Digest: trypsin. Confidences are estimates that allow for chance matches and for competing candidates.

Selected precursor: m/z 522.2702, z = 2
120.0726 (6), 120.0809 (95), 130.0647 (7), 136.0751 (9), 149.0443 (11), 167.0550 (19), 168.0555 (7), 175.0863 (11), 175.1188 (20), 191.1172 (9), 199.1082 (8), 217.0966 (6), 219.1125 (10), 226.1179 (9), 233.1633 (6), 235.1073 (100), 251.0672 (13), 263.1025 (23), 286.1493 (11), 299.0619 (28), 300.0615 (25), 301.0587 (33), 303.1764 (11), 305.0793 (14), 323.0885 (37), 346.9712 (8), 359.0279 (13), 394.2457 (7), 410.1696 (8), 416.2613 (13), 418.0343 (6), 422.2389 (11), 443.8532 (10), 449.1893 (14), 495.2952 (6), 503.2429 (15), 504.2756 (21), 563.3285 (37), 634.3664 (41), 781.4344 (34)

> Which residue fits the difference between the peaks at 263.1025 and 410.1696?
The difference is 147.0671, which corresponds to phenylalanine (F), residue mass 147.0684.

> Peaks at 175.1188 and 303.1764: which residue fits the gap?
Spacing 128.0576 -> glutamine (Q), residue mass 128.0586.

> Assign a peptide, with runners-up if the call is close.
DFFAFIQR
Confidence: very strong, 99%

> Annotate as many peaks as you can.
y1 at 175.1188; y2 at 303.1764; y3 at 416.2613; y4 at 563.3285; y5 at 634.3664; y6 at 781.4344; b2 at 263.1025; b3 at 410.1696; y2-NH3 at 286.1493; a2 at 235.1073; internal FA-CO at 191.1172; internal FA at 219.1125; imm F at 120.0809

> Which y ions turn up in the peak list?
y1, y2, y3, y4, y5 and y6.

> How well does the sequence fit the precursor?
Theory gives m/z 522.2691; the error is then +2.1 ppm.